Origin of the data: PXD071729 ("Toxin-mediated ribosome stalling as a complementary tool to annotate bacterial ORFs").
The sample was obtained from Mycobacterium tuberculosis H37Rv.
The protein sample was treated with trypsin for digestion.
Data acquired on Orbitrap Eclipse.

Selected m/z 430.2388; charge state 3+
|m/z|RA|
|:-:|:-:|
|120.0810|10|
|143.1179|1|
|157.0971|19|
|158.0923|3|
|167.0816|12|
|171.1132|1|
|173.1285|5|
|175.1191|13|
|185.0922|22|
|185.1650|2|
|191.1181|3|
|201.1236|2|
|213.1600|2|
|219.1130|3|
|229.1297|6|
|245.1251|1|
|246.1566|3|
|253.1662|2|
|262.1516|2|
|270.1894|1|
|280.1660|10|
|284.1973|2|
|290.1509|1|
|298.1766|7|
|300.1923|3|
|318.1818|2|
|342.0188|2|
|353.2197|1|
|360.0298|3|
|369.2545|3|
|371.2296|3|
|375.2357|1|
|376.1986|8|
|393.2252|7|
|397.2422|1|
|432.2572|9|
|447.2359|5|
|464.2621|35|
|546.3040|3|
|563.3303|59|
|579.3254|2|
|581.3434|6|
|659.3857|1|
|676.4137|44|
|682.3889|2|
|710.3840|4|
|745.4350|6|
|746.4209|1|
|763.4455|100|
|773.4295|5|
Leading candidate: LRVPDEFGLSR 99%
Modifications: none
Elemental formula: C57H93N17O17
Precursor error: +0.8 ppm
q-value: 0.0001
Precursor neutral mass: 1287.695 Da
Order taken from the database: L1-R2, V3-D5
Fragment annotation: y1 = 175.12, y2 = 262.15, y3 = 375.24, y4 = 432.26, y5 = 579.33, b2 = 270.19, b5 = 581.34, b6 = 710.38, y1-NH3 = 158.09, y2-NH3 = 245.13, b2-NH3 = 253.17, b5-H2O = 563.33, a6 = 682.39, internal FGL = 318.18, imm. F = 120.08